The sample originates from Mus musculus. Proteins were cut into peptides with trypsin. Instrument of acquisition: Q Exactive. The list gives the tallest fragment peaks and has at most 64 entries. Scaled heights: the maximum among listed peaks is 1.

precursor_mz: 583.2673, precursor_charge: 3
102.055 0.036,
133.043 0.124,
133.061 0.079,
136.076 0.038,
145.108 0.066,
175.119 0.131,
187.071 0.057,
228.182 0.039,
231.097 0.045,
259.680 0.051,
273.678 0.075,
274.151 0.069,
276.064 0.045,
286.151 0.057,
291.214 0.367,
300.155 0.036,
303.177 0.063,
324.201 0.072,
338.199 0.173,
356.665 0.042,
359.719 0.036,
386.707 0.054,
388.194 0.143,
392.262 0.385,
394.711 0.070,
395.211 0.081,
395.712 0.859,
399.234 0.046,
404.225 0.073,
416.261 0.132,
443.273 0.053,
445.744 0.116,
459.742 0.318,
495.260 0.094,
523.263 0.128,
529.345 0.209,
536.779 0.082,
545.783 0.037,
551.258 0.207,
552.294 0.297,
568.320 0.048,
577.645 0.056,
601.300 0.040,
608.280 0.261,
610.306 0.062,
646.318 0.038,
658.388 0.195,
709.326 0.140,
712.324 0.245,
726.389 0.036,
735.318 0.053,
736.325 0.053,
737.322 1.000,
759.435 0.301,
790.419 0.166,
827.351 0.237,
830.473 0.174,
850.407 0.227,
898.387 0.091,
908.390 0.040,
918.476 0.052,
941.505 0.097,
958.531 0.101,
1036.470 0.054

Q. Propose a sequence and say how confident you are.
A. (+144.10)-ENYGELADC(+57.02)C(+57.02)TK(+144.10) - 99%

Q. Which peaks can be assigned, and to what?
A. b5 = 737.322 | y2 = 392.262 | y1 = 291.214 | y3 = 552.294 | b4 = 608.280 | y4 = 712.324 | y5 = 827.351 | b6 = 850.407 | b3 = 551.258 | b2 = 388.194 | a5 = 709.326 | a3 = 523.263 | imm C(cam) = 133.043 | y6 = 898.387 | b1 = 274.151 | intact tag = 145.108 | int(GE) = 187.071 | b8 = 1036.470 | int(DC(+57.02)) = 276.064 | y4^2 = 356.665 | imm Y = 136.076 | int(GEL) = 300.155 | imm E = 102.055

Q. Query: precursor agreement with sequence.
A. The error is +0.2 ppm relative to the theoretical m/z of 583.2672.